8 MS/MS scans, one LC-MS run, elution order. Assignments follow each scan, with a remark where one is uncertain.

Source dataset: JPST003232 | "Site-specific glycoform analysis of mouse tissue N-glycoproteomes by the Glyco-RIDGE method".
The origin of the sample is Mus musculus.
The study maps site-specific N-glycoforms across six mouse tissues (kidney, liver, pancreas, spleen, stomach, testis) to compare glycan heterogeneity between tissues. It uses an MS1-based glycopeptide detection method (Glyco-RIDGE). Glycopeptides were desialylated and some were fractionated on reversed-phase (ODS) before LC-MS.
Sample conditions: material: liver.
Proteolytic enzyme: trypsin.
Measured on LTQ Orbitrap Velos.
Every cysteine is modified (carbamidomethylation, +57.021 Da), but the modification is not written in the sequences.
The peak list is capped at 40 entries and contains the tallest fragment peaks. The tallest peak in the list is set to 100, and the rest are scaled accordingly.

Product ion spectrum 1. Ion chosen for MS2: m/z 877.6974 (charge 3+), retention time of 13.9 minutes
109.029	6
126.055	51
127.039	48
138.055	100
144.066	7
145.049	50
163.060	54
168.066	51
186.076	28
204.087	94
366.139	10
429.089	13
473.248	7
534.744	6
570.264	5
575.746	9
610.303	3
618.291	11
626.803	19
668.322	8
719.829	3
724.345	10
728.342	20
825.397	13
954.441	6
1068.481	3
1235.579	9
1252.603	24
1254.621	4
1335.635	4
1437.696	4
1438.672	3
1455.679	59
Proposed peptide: IAN[Glycan:HexNAc2Hex6]ETGGHGSGPR
P(correct): 90%
Could also be: none
Interpreted peaks: 138.055 is HexNAc fragment oxonium; 144.066 is HexNAc fragment oxonium; 168.066 is HexNAc-2H2O oxonium; 186.076 is HexNAc-H2O oxonium; 204.087 is HexNAc oxonium; 366.139 is HexHexNAc oxonium; 473.248 is y5; 534.744 is y11^2; 570.264 is y12^2; 610.303 is y6; 626.803 is Y0^2; 724.345 is y8; 728.342 is Y1^2; 825.397 is y9; 954.441 is y10; 1068.481 is y11; 1252.603 is Y0; 1455.679 is Y1

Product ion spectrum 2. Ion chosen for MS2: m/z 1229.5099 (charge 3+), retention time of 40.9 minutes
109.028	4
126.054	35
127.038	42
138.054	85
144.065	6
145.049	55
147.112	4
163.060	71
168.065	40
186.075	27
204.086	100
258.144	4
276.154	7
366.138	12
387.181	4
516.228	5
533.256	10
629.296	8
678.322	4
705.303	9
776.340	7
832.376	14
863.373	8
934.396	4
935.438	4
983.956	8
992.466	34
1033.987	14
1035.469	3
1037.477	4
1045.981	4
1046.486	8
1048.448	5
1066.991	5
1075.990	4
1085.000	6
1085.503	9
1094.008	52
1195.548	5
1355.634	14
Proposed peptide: NGTRAEPPLNASAGDQEEK and an N-glycan of composition HexNAc2Hex8 (+1702.581 Da), position not fixed by the fragments
P(correct): 90%
Could also be: none
Interpreted peaks: 138.054 is HexNAc fragment oxonium; 144.065 is HexNAc fragment oxonium; 147.112 is y1; 168.065 is HexNAc-2H2O oxonium; 186.075 is HexNAc-H2O oxonium; 204.086 is HexNAc oxonium; 258.144 is y2-H2O; 276.154 is y2; 366.138 is HexHexNAc oxonium; 387.181 is y3-H2O; 516.228 is y4-NH3; 533.256 is y4; 629.296 is b6; 678.322 is y13^2; 705.303 is y6; 776.340 is y7; 863.373 is y8; 934.396 is y9; 935.438 is y18^2; 992.466 is Y0^2; 1048.448 is y10; 1094.008 is Y1^2; 1195.548 is Y2^2; 1355.634 is y13

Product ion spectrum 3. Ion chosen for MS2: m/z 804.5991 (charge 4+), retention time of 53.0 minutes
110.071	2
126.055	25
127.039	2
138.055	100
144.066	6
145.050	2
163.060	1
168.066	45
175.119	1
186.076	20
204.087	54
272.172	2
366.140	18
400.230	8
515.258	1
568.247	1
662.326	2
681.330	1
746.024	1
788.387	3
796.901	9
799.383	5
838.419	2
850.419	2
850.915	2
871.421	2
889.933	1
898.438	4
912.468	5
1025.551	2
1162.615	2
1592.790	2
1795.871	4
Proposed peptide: N[Glycan:HexNAc4Hex5]STQHIIHFDQPR
P(correct): 90%
Could also be: none
Interpreted peaks: 110.071 is imm H; 138.055 is HexNAc fragment oxonium; 144.066 is HexNAc fragment oxonium; 168.066 is HexNAc-2H2O oxonium; 175.119 is y1; 186.076 is HexNAc-H2O oxonium; 204.087 is HexNAc oxonium; 272.172 is y2; 366.140 is HexHexNAc oxonium; 400.230 is y3; 515.258 is y4; 568.247 is b5; 662.326 is y5; 681.330 is b6; 796.901 is Y0^2; 799.383 is y6; 898.438 is Y1^2; 912.468 is y7; 1025.551 is y8; 1162.615 is y9; 1592.790 is Y0; 1795.871 is Y1

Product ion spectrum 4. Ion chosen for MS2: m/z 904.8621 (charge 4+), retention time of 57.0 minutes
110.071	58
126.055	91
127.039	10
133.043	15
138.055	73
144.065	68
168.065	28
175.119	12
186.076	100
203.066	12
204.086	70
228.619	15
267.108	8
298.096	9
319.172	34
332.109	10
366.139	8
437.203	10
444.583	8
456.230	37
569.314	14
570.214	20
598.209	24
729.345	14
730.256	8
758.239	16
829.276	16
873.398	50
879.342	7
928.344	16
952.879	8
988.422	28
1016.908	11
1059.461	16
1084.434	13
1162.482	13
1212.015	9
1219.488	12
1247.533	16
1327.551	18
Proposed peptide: SDEEHCAVATCRPDEFQCADGSCIHGSR and O-linked sugar of composition HexNAc1Hex1 (+365.132 Da), position not fixed by the fragments
P(correct): 90%
Could also be: none
Interpreted peaks: 110.071 is imm H; 133.043 is imm C(cam); 138.055 is HexNAc fragment oxonium; 144.065 is HexNAc fragment oxonium; 168.065 is HexNAc-2H2O oxonium; 175.119 is y1; 186.076 is HexNAc-H2O oxonium; 203.066 is b2; 204.086 is HexNAc oxonium; 228.619 is y4^2; 267.108 is EH internal; 298.096 is HC internal; 319.172 is y3; 332.109 is b3; 366.139 is HexHexNAc oxonium; 437.203 is y8^2; 456.230 is y4; 569.314 is y5; 570.214 is a5; 598.209 is b5; 729.345 is y6; 758.239 is b6; 829.276 is b7; 873.398 is y8; 879.342 is b15^2; 928.344 is b8; 952.879 is b16^2; 988.422 is y9; 1016.908 is b17^2; 1059.461 is y10; 1084.434 is Y0^3; 1162.482 is y20^2; 1212.015 is y21^2; 1219.488 is y11; 1247.533 is y22^2; 1327.551 is y23^2

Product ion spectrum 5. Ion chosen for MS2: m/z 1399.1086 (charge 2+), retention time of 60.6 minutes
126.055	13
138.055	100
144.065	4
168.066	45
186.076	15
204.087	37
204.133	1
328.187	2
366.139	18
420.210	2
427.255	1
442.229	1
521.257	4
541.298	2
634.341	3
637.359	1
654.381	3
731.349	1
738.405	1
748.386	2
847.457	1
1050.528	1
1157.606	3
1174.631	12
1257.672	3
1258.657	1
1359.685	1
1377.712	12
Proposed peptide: IVDVN[Glycan:HexNAc4Hex5]LTSEGK
P(correct): 90%
Could also be: none
Interpreted peaks: 138.055 is HexNAc fragment oxonium; 144.065 is HexNAc fragment oxonium; 168.066 is HexNAc-2H2O oxonium; 186.076 is HexNAc-H2O oxonium; 204.087 is HexNAc oxonium; 204.133 is y2; 328.187 is b3; 366.139 is HexHexNAc oxonium; 420.210 is y4; 427.255 is b4; 442.229 is DVNL internal; 521.257 is y5; 541.298 is b5; 634.341 is y6; 637.359 is b6-NH3; 654.381 is b6; 738.405 is b7-NH3; 748.386 is y7; 847.457 is y8; 1174.631 is Y0; 1377.712 is Y1

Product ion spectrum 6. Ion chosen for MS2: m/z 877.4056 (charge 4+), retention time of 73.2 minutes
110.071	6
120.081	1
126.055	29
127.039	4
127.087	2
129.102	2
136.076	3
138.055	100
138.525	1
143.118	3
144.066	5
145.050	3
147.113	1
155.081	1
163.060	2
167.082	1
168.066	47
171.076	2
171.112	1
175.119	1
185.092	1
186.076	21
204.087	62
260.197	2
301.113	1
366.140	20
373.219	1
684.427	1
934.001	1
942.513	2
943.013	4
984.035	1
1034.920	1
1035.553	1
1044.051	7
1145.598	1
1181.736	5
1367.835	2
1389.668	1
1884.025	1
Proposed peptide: DN[Glycan:HexNAc4Hex5]ATDSVPLRTGIGVQLK
P(correct): 90%
Could also be: none
Interpreted peaks: 129.102 is y1-H2O; 138.055 is HexNAc fragment oxonium; 143.118 is GI-CO internal; 144.066 is HexNAc fragment oxonium; 147.113 is y1; 168.066 is HexNAc-2H2O oxonium; 171.112 is GI internal; 186.076 is HexNAc-H2O oxonium; 204.087 is HexNAc oxonium; 260.197 is y2; 301.113 is b3; 366.140 is HexHexNAc oxonium; 684.427 is y13^2; 942.513 is Y0^2; 943.013 is Y0^2 13C; 1044.051 is Y1^2; 1145.598 is Y2^2; 1181.736 is y11; 1367.835 is y13; 1884.025 is Y0

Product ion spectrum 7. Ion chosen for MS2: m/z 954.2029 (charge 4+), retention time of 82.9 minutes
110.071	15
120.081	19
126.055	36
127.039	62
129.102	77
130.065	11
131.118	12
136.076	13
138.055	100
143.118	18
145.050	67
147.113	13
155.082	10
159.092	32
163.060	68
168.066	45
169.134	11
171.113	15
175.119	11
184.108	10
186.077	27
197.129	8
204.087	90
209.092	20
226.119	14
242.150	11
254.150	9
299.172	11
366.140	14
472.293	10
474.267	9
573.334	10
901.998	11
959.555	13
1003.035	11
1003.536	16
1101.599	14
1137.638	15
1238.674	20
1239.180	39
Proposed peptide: unassigned

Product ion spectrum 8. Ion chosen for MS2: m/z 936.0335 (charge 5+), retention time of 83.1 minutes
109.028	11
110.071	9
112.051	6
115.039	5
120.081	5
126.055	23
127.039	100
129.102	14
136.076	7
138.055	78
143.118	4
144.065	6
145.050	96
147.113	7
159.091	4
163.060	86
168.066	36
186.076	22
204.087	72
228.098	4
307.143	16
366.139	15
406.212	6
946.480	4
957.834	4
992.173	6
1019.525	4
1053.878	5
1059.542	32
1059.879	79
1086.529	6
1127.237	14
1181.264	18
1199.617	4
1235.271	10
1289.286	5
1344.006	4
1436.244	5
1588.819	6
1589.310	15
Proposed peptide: APPRN[Glycan:HexNAc2Hex8]YSVVVMFTALQLHRQCVVCK
P(correct): 90%
Could also be: none
Interpreted peaks: 110.071 is imm H; 120.081 is imm F; 129.102 is y1-H2O; 136.076 is imm Y; 138.055 is HexNAc fragment oxonium; 144.065 is HexNAc fragment oxonium; 147.113 is y1; 168.066 is HexNAc-2H2O oxonium; 186.076 is HexNAc-H2O oxonium; 204.087 is HexNAc oxonium; 307.143 is y2; 366.139 is HexHexNAc oxonium; 406.212 is y3; 1059.542 is Y1^3; 1059.879 is Y1^3 13C; 1086.529 is y8; 1127.237 is Y2^3; 1181.264 is Y3^3; 1199.617 is y9; 1235.271 is Y4^3; 1289.286 is Y5^3; 1588.819 is Y1^2; 1589.310 is Y1^2 13C